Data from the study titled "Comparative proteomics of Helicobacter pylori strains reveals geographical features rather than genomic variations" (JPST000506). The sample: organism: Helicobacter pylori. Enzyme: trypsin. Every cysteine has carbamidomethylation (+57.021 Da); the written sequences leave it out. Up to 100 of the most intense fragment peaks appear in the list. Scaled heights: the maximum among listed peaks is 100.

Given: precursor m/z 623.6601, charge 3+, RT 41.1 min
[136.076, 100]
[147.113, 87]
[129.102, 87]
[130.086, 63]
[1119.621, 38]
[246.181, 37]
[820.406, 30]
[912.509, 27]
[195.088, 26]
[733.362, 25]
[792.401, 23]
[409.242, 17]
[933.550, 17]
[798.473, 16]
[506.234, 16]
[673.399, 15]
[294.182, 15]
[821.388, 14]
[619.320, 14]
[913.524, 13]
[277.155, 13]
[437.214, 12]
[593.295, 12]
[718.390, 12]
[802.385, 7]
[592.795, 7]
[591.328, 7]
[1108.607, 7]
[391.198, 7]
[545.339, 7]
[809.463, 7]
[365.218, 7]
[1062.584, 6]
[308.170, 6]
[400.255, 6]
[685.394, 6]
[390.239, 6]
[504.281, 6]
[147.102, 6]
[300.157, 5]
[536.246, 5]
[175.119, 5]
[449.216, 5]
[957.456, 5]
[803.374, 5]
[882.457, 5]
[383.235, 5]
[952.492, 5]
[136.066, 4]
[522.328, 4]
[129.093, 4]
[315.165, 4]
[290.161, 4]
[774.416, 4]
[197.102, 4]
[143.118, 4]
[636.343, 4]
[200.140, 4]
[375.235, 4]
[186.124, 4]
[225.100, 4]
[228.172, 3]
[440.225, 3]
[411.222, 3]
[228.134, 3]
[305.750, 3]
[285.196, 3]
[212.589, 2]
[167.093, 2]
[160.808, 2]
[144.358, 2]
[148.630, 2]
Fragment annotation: y(1)-H2O+ at 129.10, y(1)-NH3+ at 130.09, imm(Y) at 136.08, y(1)+ at 147.11, SH-CO internal at 197.10, IN-CO internal at 200.14, SH internal at 225.10, IN internal at 228.13, y(2)-H2O+ at 228.17, y(2)+ at 246.18, LY internal at 277.16, EGI internal at 300.16, INS internal at 315.17, LYL internal at 390.24, NLY internal at 391.20, y(3)+ at 409.24, b(3)+ at 449.22, NLYL internal at 504.28, b(4)+ at 506.23, y(4)+ at 522.33, b(9)++ at 536.25, a(5)+ at 591.33, b(10)++ at 592.80, b(5)+ at 619.32, y(5)+ at 685.39, b(6)+ at 733.36, a(7)+ at 792.40, y(6)+ at 798.47, b(7)-H2O+ at 802.39, b(7)-NH3+ at 803.37, b(7)+ at 820.41, y(7)+ at 912.51, b(8)+ at 957.46
Best match: RYEGINSHNLYLYVK
P(correct): 99%
Mods: none
Calculated monoisotopic mass: 1867.9581 Da
Precursor mass error: +0.2 ppm
Intensity explained: 68%
Bonds covered: 12 of 14
Observed mass: 1867.958 Da
Further peaks fit a co-eluting peptide: HGIEPIAYAFK, charge 2, m/z 623.34; its peaks: b(2)+ at 195.09, y(2)+ at 294.18, b(3)+ at 308.17, y(3)+ at 365.22, b(4)+ at 437.21, b(7)+ at 718.39, b(9)+ at 952.49, y(10)+ at 1108.61